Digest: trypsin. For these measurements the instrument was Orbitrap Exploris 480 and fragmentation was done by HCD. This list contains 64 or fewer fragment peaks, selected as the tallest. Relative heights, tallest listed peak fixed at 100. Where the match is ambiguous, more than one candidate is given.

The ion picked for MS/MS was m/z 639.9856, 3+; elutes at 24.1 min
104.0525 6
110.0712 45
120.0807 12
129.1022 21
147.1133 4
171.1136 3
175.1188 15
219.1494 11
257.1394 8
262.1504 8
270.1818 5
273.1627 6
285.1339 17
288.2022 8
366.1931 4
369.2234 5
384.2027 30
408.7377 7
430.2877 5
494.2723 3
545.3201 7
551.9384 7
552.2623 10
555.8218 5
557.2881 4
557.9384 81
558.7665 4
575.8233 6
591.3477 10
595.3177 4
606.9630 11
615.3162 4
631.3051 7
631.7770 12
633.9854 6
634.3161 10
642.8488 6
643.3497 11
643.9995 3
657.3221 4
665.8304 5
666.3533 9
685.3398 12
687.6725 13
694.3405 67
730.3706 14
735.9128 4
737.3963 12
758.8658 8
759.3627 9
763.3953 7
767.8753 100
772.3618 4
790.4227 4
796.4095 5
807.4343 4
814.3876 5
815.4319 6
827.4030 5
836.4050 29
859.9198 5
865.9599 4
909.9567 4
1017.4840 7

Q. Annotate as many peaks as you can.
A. y1 +R at 175.1188 | y3 +VR at 430.2877 | y4 +D at 545.3201 | y4(2+) at 273.1627 | y9(2+) at 558.7665 | y11(2+) +TI at 665.8304 | y12(2+) +G at 694.3405 | y13(2+) +F at 767.8753 | y14(2+) +H at 836.4050 | y14(3+) at 557.9384 | y15(3+) +F at 606.9630 | b3 +VFH at 384.2027 | y11-17(2+) at 657.3221 | y12-18(2+) at 685.3398 | y13-18(2+) at 758.8658 | y13-17(2+) at 759.3627 | y14-18(2+) at 827.4030 | b3-18 at 366.1931 | a2 at 219.1494 | precursor-18(3+) at 633.9854 | precursor-17(3+) at 634.3161 | int. FH-28 at 257.1394 | int. FH at 285.1339 | M immonium at 104.0525 | H immonium at 110.0712 | F immonium at 120.0807

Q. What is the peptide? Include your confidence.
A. VFHFGTISMTHDDVRR - near certain